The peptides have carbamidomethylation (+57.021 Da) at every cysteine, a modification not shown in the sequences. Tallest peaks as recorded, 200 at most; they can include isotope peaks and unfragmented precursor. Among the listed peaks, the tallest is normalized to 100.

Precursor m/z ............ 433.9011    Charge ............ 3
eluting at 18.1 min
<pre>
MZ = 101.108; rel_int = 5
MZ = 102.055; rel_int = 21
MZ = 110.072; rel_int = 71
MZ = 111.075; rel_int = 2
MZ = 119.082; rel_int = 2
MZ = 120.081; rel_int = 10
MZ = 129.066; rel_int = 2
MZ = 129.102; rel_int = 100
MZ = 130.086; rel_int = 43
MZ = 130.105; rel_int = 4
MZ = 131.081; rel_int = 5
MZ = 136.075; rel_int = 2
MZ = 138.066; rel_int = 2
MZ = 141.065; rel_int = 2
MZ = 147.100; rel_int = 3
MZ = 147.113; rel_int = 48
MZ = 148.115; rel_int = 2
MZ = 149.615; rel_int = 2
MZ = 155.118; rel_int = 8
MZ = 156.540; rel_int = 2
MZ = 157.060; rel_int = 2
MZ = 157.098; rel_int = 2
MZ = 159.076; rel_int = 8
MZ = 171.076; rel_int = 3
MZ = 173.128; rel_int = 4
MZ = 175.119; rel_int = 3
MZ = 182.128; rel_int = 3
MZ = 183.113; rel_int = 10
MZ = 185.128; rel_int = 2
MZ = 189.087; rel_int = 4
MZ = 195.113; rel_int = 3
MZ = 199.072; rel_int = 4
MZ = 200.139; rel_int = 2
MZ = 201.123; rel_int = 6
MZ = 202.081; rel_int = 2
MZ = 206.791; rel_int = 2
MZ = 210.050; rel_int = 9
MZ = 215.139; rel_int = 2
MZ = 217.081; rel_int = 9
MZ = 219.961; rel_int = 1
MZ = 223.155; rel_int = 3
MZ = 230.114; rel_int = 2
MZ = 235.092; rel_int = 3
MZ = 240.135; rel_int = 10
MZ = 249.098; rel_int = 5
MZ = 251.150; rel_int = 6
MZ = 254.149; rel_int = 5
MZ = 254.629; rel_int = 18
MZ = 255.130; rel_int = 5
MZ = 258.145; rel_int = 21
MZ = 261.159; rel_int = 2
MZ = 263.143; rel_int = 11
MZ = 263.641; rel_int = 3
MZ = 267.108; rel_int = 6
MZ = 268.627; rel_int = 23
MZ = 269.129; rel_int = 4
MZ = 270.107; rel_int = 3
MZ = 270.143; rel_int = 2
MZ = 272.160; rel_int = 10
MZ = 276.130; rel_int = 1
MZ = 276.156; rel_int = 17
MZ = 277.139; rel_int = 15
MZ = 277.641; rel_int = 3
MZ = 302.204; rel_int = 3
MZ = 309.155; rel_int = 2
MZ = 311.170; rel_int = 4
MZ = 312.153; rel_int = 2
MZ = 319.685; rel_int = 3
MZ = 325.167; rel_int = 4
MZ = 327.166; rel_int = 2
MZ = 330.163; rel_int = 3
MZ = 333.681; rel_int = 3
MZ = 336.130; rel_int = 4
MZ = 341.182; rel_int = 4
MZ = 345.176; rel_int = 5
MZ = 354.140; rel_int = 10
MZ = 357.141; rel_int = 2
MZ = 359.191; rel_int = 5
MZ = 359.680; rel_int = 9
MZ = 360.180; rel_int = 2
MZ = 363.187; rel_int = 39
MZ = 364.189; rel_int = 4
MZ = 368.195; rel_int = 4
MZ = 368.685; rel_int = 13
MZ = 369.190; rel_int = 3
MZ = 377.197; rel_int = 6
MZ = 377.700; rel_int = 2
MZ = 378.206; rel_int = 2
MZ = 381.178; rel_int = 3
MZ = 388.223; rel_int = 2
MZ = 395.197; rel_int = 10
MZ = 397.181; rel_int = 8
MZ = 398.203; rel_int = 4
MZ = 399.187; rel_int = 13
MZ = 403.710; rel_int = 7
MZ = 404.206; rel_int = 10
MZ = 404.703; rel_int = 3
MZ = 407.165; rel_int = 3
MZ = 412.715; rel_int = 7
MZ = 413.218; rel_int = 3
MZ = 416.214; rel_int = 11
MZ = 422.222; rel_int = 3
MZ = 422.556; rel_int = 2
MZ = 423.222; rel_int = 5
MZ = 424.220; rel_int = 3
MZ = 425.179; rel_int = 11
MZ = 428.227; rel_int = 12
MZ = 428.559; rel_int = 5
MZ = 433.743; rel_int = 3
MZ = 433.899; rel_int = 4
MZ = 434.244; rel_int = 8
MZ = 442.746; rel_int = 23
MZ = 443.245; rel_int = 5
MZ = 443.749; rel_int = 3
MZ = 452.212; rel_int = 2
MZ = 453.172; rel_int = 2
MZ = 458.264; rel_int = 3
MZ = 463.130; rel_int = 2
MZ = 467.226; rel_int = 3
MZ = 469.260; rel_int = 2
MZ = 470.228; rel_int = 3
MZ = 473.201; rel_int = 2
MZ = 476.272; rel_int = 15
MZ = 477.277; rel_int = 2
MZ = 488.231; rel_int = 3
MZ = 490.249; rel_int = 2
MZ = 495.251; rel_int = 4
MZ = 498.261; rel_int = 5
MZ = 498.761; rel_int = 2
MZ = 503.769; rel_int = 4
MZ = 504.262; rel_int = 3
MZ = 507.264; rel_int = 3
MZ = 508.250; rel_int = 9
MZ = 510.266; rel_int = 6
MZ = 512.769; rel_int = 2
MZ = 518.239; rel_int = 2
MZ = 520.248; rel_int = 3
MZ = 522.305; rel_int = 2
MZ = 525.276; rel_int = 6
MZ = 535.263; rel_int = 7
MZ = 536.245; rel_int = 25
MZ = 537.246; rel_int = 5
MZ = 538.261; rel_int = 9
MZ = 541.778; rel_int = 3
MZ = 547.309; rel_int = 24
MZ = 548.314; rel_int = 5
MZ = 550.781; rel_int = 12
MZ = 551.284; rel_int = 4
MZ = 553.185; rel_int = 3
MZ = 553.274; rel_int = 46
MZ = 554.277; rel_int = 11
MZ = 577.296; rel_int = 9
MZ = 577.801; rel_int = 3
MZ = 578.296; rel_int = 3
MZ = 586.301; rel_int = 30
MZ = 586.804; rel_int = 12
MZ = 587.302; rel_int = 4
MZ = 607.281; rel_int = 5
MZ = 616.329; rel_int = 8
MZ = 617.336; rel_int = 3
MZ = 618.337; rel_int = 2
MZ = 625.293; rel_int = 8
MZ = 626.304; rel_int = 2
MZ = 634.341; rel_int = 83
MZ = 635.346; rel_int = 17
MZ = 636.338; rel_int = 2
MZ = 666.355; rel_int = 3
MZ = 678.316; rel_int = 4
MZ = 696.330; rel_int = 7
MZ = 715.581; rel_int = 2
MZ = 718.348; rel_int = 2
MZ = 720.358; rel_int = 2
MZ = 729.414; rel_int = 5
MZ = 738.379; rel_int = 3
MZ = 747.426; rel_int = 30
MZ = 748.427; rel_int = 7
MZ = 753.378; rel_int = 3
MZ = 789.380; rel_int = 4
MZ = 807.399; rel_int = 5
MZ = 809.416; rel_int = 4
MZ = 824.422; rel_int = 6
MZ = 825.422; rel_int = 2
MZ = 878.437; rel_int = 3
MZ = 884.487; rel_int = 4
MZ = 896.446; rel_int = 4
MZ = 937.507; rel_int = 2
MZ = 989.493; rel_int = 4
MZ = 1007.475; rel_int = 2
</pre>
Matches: {"KASEHLSALSEK": "99%"}
PTMs: none
Calculated mass: 1298.6830 Da
Error: -1.2 ppm
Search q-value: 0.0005
Protein: Apolipoprotein A-I (APOA1, A0A452S0P0)
Residues: 218-229
Peak identities: 101.11 a(1), 102.06 imm. E, 110.07 imm. H, 111.08 imm. H M+1, 129.10 y(1)-H2O, 130.09 y(1)-NH3, 130.11 y(1)-H2O M+1, 131.08 internal-AS-CO, 141.07 internal-AS-H2O, 147.11 y(1), 148.12 y(1) M+1, 159.08 internal-AS, 173.13 internal-LS-CO, 182.13 b(2)-H2O, 183.11 b(2)-NH3, 185.13 internal-AL, 189.09 internal-SE-CO, 199.07 internal-SE-H2O, 200.14 b(2), 201.12 internal-LS, 217.08 internal-SE, 223.16 internal-HL-CO, 249.10 internal-EH-H2O, 251.15 internal-HL, 254.15 internal-LSA-H2O, 258.15 y(2)-H2O, 267.11 internal-EH, 268.63 b(5)-NH3^2+, 269.13 b(5)-NH3^2+ M+1, 270.14 b(3)-NH3, 272.16 internal-LSA, 276.16 y(2), 277.14 b(5)^2+, 277.64 b(5)^2+ M+1, 325.17 b(6)-NH3^2+, 333.68 b(6)^2+, 336.13 internal-SEH-H2O, 345.18 y(3)-H2O, 354.14 internal-SEH, 359.19 internal-SALS, 363.19 y(3), 364.19 y(3) M+1, 368.20 b(7)-H2O^2+, 368.69 b(7)-NH3^2+, 369.19 b(7)-NH3^2+ M+1, 377.20 b(7)^2+, 377.70 b(7)^2+ M+1, 398.20 b(4)-H2O, 399.19 b(4)-NH3, 403.71 b(8)-H2O^2+, 404.21 b(8)-NH3^2+, 412.72 b(8)^2+, 413.22 b(8)^2+ M+1, 416.21 b(4), 425.18 internal-ASEH, 428.23 p-NH3^3+, 428.56 p-NH3^3+ M+1, 433.90 p^3+, 442.75 y(8)^2+, 443.25 y(8)^2+ M+1, 443.75 y(8)^2+ M+2, 458.26 y(4)-H2O, 467.23 internal-SEHL, 469.26 b(9)^2+, 476.27 y(4), 477.28 y(4) M+1, 498.26 y(9)-H2O^2+, 498.76 y(9)-H2O^2+ M+1, 503.77 b(10)-H2O^2+, 504.26 b(10)-NH3^2+, 507.26 y(9)^2+, 512.77 b(10)^2+, 525.28 a(5), 535.26 b(5)-H2O, 536.25 b(5)-NH3, 537.25 b(5)-NH3 M+1, 541.78 y(10)-H2O^2+, 547.31 y(5), 548.31 y(5) M+1, 550.78 y(10)^2+, 551.28 y(10)^2+ M+1, 553.27 b(5), 554.28 b(5) M+1, 577.30 b(11)^2+, 577.80 b(11)^2+ M+1, 586.30 y(11)^2+, 586.80 y(11)^2+ M+1, 587.30 y(11)^2+ M+2, 616.33 y(6)-H2O, 617.34 y(6)-H2O M+1, 634.34 y(6), 635.35 y(6) M+1, 666.36 b(6), 729.41 y(7)-H2O, 747.43 y(7), 748.43 y(7) M+1, 753.38 b(7), 807.40 b(8)-NH3, 824.42 b(8), 825.42 b(8) M+1, 884.49 y(8), 937.51 b(9)

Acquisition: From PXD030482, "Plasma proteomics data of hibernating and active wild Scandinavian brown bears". Sample origin: Ursus arctos arctos. Conditions of this sample: material: blood plasma (EDTA); extract: 50K MWCO filter permeate. The peptides come from proteins digested with trypsin. Fragmentation: HCD; instrument: Q Exactive HF.